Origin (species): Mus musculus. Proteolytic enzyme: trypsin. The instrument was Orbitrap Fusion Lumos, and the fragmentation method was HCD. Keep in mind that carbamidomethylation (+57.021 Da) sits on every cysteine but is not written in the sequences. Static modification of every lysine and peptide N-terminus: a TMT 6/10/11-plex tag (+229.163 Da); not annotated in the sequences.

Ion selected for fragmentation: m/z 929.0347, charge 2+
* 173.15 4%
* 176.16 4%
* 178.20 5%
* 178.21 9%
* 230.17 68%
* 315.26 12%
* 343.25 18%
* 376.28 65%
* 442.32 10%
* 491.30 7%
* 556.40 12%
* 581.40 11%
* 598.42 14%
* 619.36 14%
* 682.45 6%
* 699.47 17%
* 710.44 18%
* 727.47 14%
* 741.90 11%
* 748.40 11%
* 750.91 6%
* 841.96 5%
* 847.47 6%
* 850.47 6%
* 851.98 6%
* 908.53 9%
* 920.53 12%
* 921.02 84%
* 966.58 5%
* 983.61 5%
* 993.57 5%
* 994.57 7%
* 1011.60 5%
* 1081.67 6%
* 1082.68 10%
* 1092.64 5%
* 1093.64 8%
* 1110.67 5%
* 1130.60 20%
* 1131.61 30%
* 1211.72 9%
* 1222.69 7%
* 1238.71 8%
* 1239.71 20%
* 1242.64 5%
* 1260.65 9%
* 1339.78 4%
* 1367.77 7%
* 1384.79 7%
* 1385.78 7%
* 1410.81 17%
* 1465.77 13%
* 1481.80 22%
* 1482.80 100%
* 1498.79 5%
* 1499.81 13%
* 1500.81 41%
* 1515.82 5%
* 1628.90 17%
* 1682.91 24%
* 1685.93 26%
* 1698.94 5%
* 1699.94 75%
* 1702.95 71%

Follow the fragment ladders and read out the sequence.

The precursor ion at m/z 929.0347 carries charge 2+, so its neutral mass is 1856.055 Da.

y ladder, read from the C-terminal end, beginning with water plus a proton (19.018):
y1 376.28: +357.26 = K(+229.16)
y2 491.30: +115.02 = D
y3 619.36: +128.06 = Q
y4 748.40: +129.04 = E
y5 847.47: +99.07 = V
y7 1130.60: +283.13 = a gap consistent with P + W
Delta mass, final y ion to intact peptide (MH+): 726.46 = an unresolved gap

b ladder, starting at 1.007 for a proton, read from the N-terminus:
b1 343.25: +342.24 = L/I with the terminal +229.16
b2 442.32: +99.07 = V
b3 598.42: +156.10 = R
b4 727.47: +129.05 = E
b 1238.71: +511.24 = an unresolved gap
b 1481.80: +243.09 = a gap consistent with D + Q, or E + N, or G + W
From: last b ion; to: whole peptide (MH+ - H2O); difference: 357.25 = K(+229.16)

These singly charged ions give only part of the sequence: LVRE<gap 283.13>VEQDK. Any L could be I.

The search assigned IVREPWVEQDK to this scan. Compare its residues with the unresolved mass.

The gap of 283.13 is PW, calculated 283.132.
Calculated mass 1856.056 Da; observed 1856.055 Da.

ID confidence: high
Peak annotations: 230.17 whole tag; 376.28 y1; 1481.80 b10; 1130.60 y7; 710.44 b4-NH3; 343.25 b1; 699.47 a4; 727.47 b4; 619.36 y3; 598.42 b3; 315.26 a1; 748.40 y4; 581.40 b3-NH3; 442.32 b2; 1238.71 b8; 491.30 y2; 847.47 y5; 1092.64 b7-NH3; 993.57 b6-NH3